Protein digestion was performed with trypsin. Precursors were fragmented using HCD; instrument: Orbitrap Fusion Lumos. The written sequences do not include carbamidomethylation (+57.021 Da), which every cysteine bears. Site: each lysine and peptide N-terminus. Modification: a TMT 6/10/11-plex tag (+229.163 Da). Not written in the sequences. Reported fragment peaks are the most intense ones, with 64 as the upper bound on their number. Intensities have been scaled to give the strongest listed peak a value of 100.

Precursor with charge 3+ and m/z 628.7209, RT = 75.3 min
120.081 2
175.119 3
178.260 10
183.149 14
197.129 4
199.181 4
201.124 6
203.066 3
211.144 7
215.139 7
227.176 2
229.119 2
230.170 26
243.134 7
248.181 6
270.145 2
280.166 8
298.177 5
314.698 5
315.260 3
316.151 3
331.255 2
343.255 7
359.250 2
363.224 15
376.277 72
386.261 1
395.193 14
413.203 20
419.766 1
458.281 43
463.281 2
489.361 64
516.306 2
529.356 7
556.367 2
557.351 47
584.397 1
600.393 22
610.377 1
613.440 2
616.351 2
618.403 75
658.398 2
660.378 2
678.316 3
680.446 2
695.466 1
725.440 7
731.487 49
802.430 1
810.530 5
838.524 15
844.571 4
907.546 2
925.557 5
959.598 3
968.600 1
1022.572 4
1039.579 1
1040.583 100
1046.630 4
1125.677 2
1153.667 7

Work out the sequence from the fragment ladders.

Precursor m/z 628.7209, charge 3+, neutral mass 1883.141 Da.

The y ions, taken from the C-terminus, build up from water plus a proton (19.018):
y1 376.277: +357.259 = K(+229.16)
y2 489.361: +113.084 = L/I
y3 618.403: +129.042 = E
y4 731.487: +113.084 = L/I
y5 844.571: +113.084 = L/I
y6 959.598: +115.027 = D
y7 1046.630: +87.032 = S
What remains between the final y ion and the whole peptide (MH+)? 837.52 = a gap that this step does not resolve

b ions in order from the N-terminus, measured from a proton (1.007):
b1 343.255: +342.248 = L/I with the terminal +229.16
b2 458.281: +115.026 = D
b3 557.351: +99.070 = V
b5 725.440: +168.089 = a gap (could be A + P, in either order)
b6 838.524: +113.084 = L/I
b7 925.557: +87.033 = S
b8 1040.583: +115.026 = D
b9 1153.667: +113.084 = L/I

These singly charged ions give only part of the sequence: LDV[gap 168.089]LSDLLELK. L = Leu or Ile.

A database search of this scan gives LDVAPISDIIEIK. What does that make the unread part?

The gap of 168.089 is AP, calculated 168.090.
Total: 1883.139 Da calculated, 1883.141 Da from the precursor.

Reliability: very strong
Fragment matches: y1 at 376.28, y2 at 489.36, y3 at 618.40, y4 at 731.49, y5 at 844.57, y6 at 959.60, y7 at 1046.63, b1 at 343.26, b2 at 458.28, b3 at 557.35, b5 at 725.44, b6 at 838.52, b7 at 925.56, b8 at 1040.58, b9 at 1153.67, y1-NH3 at 359.25, y3-H2O at 600.39, b4-H2O at 610.38, b7-H2O at 907.55, b8-H2O at 1022.57, a1 at 315.26, a3 at 529.36, a6 at 810.53, a9 at 1125.68, internal-PI-CO at 183.15, internal-II-CO at 199.18, internal-IS at 201.12, internal-SD at 203.07, internal-PI at 211.14, internal-IE-CO at 215.14, internal-II at 227.18, internal-DI at 229.12, internal-IE at 243.13, internal-PIS-H2O at 280.17, internal-PIS at 298.18, internal-ISD at 316.15, internal-PISD at 413.20, whole tag at 230.17